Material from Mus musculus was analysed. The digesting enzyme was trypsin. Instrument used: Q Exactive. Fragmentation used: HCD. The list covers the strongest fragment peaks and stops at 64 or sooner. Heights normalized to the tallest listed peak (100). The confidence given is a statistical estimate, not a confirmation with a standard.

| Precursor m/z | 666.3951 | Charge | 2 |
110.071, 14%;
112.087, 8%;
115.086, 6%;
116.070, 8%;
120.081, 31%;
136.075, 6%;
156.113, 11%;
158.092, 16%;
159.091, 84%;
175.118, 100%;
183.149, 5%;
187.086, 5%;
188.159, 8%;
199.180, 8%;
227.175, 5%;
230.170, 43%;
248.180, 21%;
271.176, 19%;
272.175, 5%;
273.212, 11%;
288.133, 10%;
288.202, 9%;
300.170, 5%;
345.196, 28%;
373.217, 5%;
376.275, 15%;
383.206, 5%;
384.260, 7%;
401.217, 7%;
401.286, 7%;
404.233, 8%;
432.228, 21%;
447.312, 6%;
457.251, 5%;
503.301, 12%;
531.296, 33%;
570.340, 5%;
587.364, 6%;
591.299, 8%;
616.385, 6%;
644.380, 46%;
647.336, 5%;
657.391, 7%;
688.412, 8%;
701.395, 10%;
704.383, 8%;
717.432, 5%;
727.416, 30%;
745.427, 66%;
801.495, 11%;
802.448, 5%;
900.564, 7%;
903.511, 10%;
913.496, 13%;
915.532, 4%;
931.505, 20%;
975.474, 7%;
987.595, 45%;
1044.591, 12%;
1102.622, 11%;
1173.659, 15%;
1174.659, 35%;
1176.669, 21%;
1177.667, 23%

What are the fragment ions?
- 175.118: y1
- 288.202: y2
- 401.286: y3
- 587.364: y4
- 688.412: y5
- 801.495: y6
- 900.564: y7
- 987.595: y8
- 345.196: b1
- 432.228: b2
- 531.296: b3
- 644.380: b4
- 745.427: b5
- 931.505: b6
- 1044.591: b7
- 158.092: y1-NH3
- 271.176: y2-NH3
- 384.260: y3-NH3
- 570.340: y4-NH3
- 727.416: b5-H2O
- 913.496: b6-H2O
- 404.233: a2
- 503.301: a3
- 616.385: a4
- 717.432: a5
- 903.511: a6
- 657.391: precursor-H2O²⁺
- 199.180: int(LL-CO)
- 227.175: int(LL)
- 272.175: int(WL-CO)
- 288.133: int(TW)
- 300.170: int(WL)
- 383.206: int(LTW-H2O)
- 401.217: int(LTW)
- 112.087: Imm-R-NH3
- 159.091: Imm-W
- 230.170: whole tag

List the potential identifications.
1. [+229.1629]-DSVLTWLLR (0.99)

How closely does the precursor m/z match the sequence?
Error -4.1 ppm vs. calculated m/z 666.3979.

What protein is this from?
Kinesin-like protein KIF1A (Kif1a, P33173), residues 308 to 316 (other genes whose proteins hold it: 1).

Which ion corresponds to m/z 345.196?
The ion observed at m/z 345.196 is b1. It represents the first residue (D), charge 1+.